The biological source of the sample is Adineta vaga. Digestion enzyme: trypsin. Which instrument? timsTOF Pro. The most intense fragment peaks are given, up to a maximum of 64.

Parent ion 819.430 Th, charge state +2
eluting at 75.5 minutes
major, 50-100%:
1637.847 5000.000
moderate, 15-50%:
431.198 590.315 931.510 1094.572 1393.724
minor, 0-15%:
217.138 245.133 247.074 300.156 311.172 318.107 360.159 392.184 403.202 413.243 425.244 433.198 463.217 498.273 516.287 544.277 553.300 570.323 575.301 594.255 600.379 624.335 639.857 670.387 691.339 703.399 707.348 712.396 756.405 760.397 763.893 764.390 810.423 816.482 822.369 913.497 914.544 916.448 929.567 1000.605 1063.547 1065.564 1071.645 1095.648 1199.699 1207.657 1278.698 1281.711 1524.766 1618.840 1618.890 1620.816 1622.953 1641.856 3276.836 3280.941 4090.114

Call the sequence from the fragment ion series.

From precursor m/z 819.430 and charge 2+, the neutral mass comes to 1636.845 Da.

y series, reading in from the C-terminus, initial value water plus a proton (19.018):
y ion 590.315: +571.297 = an unread stretch
y ion 703.399: +113.084 = L/I
y ion 816.482: +113.083 = L/I
y ion 931.510: +115.028 = D
y ion 1094.572: +163.062 = Y
y ion 1207.657: +113.085 = L/I
y ion 1278.698: +71.041 = A
y ion 1393.724: +115.026 = D
y ion 1524.766: +131.042 = M
Going from the last y ion to the whole peptide (MH+): 113.09 = L/I

For the b series, read from the N-terminus and start from a proton (1.007):
b2 245.133: +244.126 = maybe F + P, or L/I + M; order not shown
b3 360.159: +115.026 = D
b4 431.198: +71.039 = A
b5 544.277: +113.079 = L/I
b6 707.348: +163.071 = Y
b7 822.369: +115.021 = D

Reading, N- to C-terminus: LMDALYDLL[gap 571.297] (unresolved stretches are given as masses). Leu and Ile weigh the same, so both are written L.

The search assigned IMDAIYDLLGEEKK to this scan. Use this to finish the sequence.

Gap 571.297 -> GEEKK (571.297)
The peptide's calculated mass is 1636.838 Da.

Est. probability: 99%
Explained peaks: a2 at 217.138 | b2 at 245.133 | internal MD at 247.074 | internal DAI at 300.156 | b3 at 360.159 | internal IYD at 392.184 | a4 at 403.202 | internal LLGE at 413.243 | b4 at 431.198 | internal DAIY at 463.217 | a5 at 516.287 | b5 at 544.277 | y5 at 590.315 | y11^2+ at 639.857 | y6 at 703.399 | b6 at 707.348 | p-18^2+ at 810.423 | y7 at 816.482 | b7 at 822.369 | y8-18 at 913.497 | y8 at 931.510 | y9 at 1094.572 | y10 at 1207.657 | y11 at 1278.698 | y12 at 1393.724 | y13 at 1524.766 | p at 1637.847